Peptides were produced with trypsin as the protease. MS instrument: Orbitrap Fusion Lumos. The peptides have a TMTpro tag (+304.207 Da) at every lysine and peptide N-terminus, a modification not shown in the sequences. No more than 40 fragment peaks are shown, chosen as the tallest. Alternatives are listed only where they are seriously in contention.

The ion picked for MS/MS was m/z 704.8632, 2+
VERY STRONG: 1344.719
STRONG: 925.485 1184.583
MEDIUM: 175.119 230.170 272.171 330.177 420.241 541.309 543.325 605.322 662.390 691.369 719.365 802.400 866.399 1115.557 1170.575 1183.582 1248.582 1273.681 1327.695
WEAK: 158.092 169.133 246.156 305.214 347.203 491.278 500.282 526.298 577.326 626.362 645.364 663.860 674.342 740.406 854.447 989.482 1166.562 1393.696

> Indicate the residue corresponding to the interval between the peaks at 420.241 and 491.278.
A difference of 71.037 is observed; it matches alanine (A), residue mass 71.037.

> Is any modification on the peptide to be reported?
Yes, report oxidation on M5.

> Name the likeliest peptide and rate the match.
DANNM[+15.9949]PVTAR
Confidence: 99%

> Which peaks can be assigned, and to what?
y1-NH3 at 158.09, y1 at 175.12, y2 at 246.16, whole tag at 305.21, y3-NH3 at 330.18, y3 at 347.20, b1 at 420.24, b2 at 491.28, y5-NH3 at 526.30, y5 at 543.33, a3 at 577.33, b3 at 605.32, y6-CH4SO at 626.36, a4 at 691.37, b4 at 719.37, y7-CH4SO at 740.41, b5-CH4SO at 802.40, y8-CH4SO at 854.45, b5 at 866.40, y9-CH4SO at 925.49, y9 at 989.48

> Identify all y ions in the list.
y1, y2, y3, y5 and y9.

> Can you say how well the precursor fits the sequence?
The calculated m/z comes out at 704.8623, for an error of +1.2 ppm.